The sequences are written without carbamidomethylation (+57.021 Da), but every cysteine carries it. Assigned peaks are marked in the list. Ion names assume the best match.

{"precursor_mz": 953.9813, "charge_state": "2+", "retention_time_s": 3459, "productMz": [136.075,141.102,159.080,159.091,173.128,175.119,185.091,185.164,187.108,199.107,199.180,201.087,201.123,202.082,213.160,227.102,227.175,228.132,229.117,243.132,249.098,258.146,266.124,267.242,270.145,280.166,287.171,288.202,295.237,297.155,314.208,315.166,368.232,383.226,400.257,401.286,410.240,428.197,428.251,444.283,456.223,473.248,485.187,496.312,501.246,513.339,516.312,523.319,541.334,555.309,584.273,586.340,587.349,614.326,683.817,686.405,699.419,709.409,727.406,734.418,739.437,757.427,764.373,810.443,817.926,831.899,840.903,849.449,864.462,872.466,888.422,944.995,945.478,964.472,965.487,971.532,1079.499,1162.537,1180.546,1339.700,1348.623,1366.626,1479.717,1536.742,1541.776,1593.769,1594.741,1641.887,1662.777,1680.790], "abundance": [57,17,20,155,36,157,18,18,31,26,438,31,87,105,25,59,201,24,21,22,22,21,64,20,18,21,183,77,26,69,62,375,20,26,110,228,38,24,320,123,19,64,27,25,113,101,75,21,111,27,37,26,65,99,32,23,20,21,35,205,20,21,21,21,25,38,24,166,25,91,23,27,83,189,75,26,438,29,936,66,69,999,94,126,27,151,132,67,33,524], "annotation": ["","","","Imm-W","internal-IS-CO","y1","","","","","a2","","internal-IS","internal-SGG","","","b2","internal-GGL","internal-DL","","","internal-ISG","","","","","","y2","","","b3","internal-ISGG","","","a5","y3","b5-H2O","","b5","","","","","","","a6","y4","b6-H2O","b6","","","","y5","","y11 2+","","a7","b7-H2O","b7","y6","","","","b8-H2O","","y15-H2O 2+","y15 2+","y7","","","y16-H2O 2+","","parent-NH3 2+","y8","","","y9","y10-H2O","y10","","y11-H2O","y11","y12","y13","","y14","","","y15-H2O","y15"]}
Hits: {"IISGGLWTDDDFADLIR": 0.99}
Modifications: none; Elemental formula: C86H131N21O28; Theoretical neutral mass: 1905.9472 Da; Precursor mass error: +0.4 ppm; Bonds covered: 15 of 16; Measured neutral mass: 1905.948 Da; Residues whose order the peaks leave open: none

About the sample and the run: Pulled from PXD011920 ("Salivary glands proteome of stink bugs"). Sample details: material: salivary glands (mature females); extract: soluble protein, trypsin digest. Digestion: trypsin. Instrument for these spectra: Q Exactive Plus.